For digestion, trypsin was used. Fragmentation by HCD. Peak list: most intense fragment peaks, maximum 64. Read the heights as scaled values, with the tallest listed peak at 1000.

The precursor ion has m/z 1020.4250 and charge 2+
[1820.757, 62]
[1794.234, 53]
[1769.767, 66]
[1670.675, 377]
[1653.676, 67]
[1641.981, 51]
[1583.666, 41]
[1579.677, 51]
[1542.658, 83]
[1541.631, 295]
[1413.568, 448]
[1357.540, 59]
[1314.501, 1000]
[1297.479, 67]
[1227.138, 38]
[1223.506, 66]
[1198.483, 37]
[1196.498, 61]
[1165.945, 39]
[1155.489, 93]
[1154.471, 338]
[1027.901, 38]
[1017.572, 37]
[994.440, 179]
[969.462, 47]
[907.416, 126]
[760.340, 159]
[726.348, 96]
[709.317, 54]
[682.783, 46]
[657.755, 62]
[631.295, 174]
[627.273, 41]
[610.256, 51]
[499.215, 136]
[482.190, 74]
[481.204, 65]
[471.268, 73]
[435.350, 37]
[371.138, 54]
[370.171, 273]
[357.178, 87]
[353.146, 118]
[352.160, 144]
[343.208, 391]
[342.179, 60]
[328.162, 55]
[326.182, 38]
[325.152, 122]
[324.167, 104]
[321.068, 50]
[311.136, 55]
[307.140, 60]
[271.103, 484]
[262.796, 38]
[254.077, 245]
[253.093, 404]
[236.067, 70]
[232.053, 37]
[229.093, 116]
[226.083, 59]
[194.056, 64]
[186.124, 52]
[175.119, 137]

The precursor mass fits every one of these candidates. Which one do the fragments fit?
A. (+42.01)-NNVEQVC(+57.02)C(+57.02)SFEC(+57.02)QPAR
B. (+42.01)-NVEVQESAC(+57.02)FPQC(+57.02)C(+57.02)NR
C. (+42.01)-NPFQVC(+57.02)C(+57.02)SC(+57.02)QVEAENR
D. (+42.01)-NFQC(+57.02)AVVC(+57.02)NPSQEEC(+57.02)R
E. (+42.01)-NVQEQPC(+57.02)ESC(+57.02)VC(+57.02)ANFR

The answer is A, (+42.01)-NNVEQVC(+57.02)C(+57.02)SFEC(+57.02)QPAR.

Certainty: 0.99
Assignments: 175.12 is y1 | 343.21 is y3 | 471.27 is y4 | 631.30 is y5 | 760.34 is y6 | 907.42 is y7 | 994.44 is y8 | 1154.47 is y9 | 1314.50 is y10 | 657.76 is y10++ | 1413.57 is y11 | 1541.63 is y12 | 1670.68 is y13 | 271.10 is b2 | 370.17 is b3 | 499.22 is b4 | 627.27 is b5 | 726.35 is b6 | 326.18 is y3-NH3 | 1297.48 is y10-NH3 | 253.09 is b2-H2O | 254.08 is b2-NH3 | 352.16 is b3-H2O | 353.15 is b3-NH3 | 481.20 is b4-H2O | 482.19 is b4-NH3 | 709.32 is b6-NH3 | 342.18 is a3 | 321.07 is C(+57.02)C(+57.02) internal | 357.18 is VEQ internal